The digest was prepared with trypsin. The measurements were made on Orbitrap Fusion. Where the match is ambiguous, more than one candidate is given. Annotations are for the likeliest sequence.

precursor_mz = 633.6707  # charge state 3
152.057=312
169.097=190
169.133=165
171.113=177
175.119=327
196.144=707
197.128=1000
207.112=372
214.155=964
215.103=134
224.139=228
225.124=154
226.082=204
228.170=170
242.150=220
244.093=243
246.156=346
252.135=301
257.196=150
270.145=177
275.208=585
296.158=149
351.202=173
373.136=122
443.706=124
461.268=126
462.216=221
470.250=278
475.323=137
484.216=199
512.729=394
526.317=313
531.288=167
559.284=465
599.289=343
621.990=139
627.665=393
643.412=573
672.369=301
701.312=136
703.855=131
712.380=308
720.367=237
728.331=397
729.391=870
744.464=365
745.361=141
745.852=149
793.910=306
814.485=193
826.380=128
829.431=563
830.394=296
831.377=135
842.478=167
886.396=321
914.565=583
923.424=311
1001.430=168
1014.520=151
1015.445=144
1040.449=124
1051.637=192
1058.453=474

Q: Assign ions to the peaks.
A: a2 (214.16); y2 (275.21); y9 (914.57); y6 (643.41); y15^2 (829.43); b9-18^2 (512.73); precursor-18^3 (627.67); y7 (744.46); y10^2 (526.32); y13^2 (712.38); y14^2 (793.91); int(TPA-18) (252.14); b2-18 (224.14); b2 (242.15); b8-18^2 (484.22); int(TPA) (270.15); b2-17 (225.12); y2-18 (257.20); b3-17 (296.16); y4 (475.32); int(NEE) (373.14)

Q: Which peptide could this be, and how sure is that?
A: QIAYNEEHGITPATVKK (confidence 99%)
Likely interfering peptide: SRDTVIGLGDGTEESHAR [z=3] - y1 (175.12); y2 (246.16); y4 (470.25); b5 (559.28); y5 (599.29); b6 (672.37); y6 (728.33); b7 (729.39); b8 (842.48); y8 (886.40); y9 (1001.43); b10 (1014.52); y10 (1058.45)